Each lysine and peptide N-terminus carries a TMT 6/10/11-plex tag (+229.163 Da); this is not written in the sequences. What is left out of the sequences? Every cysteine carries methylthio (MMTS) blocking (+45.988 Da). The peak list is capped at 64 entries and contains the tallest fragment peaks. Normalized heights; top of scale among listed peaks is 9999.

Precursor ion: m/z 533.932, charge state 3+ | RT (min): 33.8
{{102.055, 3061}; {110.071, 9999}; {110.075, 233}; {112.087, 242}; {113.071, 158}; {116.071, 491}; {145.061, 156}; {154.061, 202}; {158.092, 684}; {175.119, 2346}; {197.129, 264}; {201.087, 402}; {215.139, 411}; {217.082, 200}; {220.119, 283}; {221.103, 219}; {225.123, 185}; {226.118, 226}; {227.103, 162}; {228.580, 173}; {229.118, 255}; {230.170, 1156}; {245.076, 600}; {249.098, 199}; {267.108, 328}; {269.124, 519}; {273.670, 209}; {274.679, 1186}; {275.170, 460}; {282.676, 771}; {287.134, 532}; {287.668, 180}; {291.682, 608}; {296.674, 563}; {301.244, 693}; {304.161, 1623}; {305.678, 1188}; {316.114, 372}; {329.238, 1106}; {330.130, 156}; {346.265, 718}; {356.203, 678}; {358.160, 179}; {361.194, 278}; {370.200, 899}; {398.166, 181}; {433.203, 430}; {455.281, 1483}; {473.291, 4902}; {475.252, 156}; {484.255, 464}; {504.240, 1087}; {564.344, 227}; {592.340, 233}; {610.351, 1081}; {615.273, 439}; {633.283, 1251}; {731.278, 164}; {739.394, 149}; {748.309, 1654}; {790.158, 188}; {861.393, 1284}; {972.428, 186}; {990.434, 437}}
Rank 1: not identified
Neutral mass: 1598.774 Da

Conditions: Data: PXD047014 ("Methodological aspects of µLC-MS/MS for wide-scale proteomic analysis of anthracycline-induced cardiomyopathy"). The sample analysed here came from Oryctolagus cuniculus. Experimental condition: strain: New Zealand White; material: left ventricular myocardium; tmt channels: daunorubicin-treated and saline control, 3 animals each. Enzymatic digestion was performed using trypsin. Mass spectrometer: Q Exactive. Fragmentation method: HCD.